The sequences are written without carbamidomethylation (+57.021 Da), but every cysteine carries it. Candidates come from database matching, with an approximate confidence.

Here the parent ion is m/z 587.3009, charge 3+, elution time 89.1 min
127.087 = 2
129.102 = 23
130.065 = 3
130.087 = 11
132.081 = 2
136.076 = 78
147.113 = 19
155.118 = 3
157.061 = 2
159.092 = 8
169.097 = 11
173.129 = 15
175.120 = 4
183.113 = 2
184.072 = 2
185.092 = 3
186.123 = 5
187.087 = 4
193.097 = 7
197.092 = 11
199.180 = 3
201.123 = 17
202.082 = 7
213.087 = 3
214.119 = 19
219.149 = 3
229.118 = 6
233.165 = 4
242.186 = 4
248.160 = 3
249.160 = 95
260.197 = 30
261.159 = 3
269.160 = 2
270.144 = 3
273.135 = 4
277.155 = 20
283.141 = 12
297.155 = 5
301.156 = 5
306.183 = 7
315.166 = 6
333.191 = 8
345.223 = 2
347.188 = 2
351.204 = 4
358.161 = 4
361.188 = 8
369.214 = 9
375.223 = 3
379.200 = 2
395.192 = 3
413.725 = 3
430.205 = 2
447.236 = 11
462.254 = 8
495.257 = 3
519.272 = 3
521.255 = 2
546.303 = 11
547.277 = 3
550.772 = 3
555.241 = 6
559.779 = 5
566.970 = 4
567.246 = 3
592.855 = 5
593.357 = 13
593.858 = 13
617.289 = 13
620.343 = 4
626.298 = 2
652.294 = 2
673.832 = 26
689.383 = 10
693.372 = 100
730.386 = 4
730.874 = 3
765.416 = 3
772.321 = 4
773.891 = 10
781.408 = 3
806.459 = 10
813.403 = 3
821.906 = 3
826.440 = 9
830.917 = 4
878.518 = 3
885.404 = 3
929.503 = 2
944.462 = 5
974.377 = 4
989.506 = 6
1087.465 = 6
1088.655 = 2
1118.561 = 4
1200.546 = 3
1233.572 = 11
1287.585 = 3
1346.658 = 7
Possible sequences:
1. VNSIIDEYHNISDLK, secure, 99%
PTMs: none; Formula: C77H122N20O27; Monoisotopic mass: 1758.8788 Da; Cleavages seen: 13 of 14; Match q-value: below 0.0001; Species: Nematostella vectensis; Neutral mass: 1758.881 Da
Explained peaks: 147.113: y1; 260.197: y2; 375.223: y3; 462.254: y4; 689.383: y6; 826.440: y7; 413.725: y7^2; 989.506: y8; 495.257: y8^2; 1118.561: y9; 559.779: y9^2; 1233.572: y10; 617.289: y10^2; 1346.658: y11; 673.832: y11^2; 773.891: y13^2; 830.917: y14^2; 214.119: b2; 301.156: b3; 129.102: y1-18; 130.087: y1-17; 242.186: y2-18; 550.772: y9-18^2; 821.906: y14-18^2; 197.092: b2-17; 283.141: b3-18; 186.123: a2; 297.155: internal NSI-18; 315.166: internal NSI; 358.161: internal IDE; 136.076: imm. Y

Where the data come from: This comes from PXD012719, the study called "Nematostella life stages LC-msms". The sample material stems from Nematostella vectensis. Proteins were digested with trypsin. Acquisition: HCD on Q Exactive.